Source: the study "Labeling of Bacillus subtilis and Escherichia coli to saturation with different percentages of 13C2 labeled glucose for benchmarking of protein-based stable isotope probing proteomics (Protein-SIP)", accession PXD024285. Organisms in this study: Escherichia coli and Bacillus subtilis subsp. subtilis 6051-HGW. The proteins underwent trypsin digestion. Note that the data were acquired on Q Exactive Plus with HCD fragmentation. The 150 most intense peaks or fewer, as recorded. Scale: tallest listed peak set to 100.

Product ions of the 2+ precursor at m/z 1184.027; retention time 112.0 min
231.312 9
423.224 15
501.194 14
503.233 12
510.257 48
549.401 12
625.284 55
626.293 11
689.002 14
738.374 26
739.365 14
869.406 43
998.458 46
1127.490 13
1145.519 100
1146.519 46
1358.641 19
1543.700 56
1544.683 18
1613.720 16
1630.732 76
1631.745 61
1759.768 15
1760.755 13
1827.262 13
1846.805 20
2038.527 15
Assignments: 423.224 -> y3 +FEK | 510.257 -> y4 +S | 625.284 -> y5 +D | 738.374 -> y6 +L | 869.406 -> y7 +M | 998.458 -> y8 +E | 1145.519 -> y9 +F | 1358.641 -> y11 +NV | 1543.700 -> y13 +GQ | 1630.732 -> y14 +S | 1759.768 -> y15 +E | 1846.805 -> y16 +S | 1127.490 -> y9-H2O | 1613.720 -> y14-NH3 | 503.233 -> b6-H2O | 626.293 -> y5 iso1 | 1146.519 -> y9 iso1 | 1631.745 -> y14 iso1
Top hit: SAFGGTSESGQNVFEMLDSFEK [very high, 99%]
Intensity explained: 85%
Backbone bonds with an ion: 12 of 21
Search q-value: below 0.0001
Organism: Bacillus subtilis